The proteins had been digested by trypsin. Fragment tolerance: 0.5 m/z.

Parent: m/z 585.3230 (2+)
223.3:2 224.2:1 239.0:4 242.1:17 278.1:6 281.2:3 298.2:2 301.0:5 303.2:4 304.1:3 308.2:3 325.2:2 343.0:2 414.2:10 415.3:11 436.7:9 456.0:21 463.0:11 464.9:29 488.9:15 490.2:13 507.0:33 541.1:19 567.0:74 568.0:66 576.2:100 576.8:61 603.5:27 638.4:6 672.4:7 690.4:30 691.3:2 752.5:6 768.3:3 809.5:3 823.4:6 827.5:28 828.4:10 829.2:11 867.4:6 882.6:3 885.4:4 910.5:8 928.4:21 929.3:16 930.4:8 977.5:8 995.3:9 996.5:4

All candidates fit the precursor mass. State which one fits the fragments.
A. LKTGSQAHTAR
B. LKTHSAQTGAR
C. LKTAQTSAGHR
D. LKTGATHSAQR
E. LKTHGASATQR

Answer: B (LKTHSAQTGAR). Matched b and y fragment ions: 11 for A, 14 for B, 7 for C, 9 for D and 11 for E.

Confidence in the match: almost certain, 99%
Assignments:
y3: 303.2
y6: 603.5
y7: 690.4
y8: 827.5
y8^2: 414.2
y9: 928.4
y9^2: 464.9
b2: 242.1
b3: 343.0
b6: 638.4
b8: 867.4
b10: 995.3
y7-18: 672.4
y8-18: 809.5
y9-18: 910.5
y9-18^2: 456.0
b3-18: 325.2
b10-18: 977.5
b9^2 or b4-17: 463.0
precursor-18^2: 576.2
y7+i: 691.3
y8+i: 828.4